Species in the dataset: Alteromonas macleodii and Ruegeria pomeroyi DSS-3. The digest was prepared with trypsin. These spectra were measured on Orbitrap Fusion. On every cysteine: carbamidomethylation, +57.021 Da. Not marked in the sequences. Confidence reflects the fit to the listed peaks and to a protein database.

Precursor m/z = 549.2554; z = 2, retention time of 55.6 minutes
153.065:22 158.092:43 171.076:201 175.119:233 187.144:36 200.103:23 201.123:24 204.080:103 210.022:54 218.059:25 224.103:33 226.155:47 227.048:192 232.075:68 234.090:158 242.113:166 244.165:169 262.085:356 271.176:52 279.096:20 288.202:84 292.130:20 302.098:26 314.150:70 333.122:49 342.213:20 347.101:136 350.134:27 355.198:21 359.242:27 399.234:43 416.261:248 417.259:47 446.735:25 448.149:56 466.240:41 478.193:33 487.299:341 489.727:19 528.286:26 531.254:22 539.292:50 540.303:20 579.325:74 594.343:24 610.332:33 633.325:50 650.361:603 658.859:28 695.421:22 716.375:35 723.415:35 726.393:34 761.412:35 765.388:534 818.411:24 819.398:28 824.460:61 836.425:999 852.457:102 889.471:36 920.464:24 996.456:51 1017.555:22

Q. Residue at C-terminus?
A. The residue is arginine (R).

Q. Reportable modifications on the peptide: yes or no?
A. Modifications to report: none.

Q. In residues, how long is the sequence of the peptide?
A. The peptide has 10 residues.

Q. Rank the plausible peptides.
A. TCADYAGALR
Posterior probability: 99%

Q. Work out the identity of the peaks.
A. 158.09 [y1-NH3], 175.12 [y1], 200.10 [int. AGA], 204.08 [int. CA-CO], 232.08 [int. CA], 234.09 [a2], 262.09 [b2], 271.18 [y2-NH3], 279.10 [int. DY], 288.20 [y2], 292.13 [int. YAG], 333.12 [b3], 342.21 [y3-NH3], 347.10 [int. CAD], 350.13 [int. ADY], 359.24 [y3], 399.23 [y4-NH3], 416.26 [y4], 448.15 [b4], 487.30 [y5], 489.73 [y9-H2O++], 650.36 [y6], 765.39 [y7], 818.41 [y8-H2O], 819.40 [y8-NH3], 836.43 [y8], 996.46 [y9]
Probably co-isolated: RLGPDALEPK (2+, m/z 548.31): 244.17 [y2], 539.29 [b5], 610.33 [b6], 723.42 [b7], 852.46 [b8]